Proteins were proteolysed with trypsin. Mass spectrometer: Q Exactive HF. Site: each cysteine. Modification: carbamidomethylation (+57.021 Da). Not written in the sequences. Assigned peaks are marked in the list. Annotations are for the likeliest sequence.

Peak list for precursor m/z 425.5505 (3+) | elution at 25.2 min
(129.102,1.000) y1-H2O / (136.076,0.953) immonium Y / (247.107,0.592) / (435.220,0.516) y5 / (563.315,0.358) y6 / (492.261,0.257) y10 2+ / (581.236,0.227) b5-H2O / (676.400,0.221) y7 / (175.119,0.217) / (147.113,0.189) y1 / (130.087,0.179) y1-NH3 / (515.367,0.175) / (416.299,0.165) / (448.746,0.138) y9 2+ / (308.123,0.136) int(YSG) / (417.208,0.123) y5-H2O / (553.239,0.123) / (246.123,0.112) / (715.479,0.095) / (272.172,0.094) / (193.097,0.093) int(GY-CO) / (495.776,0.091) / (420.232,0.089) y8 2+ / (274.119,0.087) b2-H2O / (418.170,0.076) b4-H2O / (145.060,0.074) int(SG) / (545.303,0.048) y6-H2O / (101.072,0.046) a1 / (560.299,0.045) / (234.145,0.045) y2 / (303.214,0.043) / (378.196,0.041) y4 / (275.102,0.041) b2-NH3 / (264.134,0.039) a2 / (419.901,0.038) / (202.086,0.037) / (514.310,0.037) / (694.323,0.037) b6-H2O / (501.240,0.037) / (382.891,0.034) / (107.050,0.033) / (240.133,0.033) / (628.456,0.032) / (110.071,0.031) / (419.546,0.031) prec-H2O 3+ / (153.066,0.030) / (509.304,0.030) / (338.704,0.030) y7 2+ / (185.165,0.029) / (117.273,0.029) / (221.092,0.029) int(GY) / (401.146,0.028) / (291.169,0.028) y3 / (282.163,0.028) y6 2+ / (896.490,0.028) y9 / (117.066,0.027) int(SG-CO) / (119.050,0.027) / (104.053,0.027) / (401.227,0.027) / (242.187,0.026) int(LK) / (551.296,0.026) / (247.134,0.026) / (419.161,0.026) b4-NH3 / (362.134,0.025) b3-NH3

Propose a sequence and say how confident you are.
#1 QYSGYLKGSGSK: 99%
Looks chimeric with: EKGSSASLVLKR, charge 3, m/z 425.59; its peaks: y1 (175.119), y2 (303.214), y3 (416.299), y4 (515.367), y5 (628.456), y6 (715.479)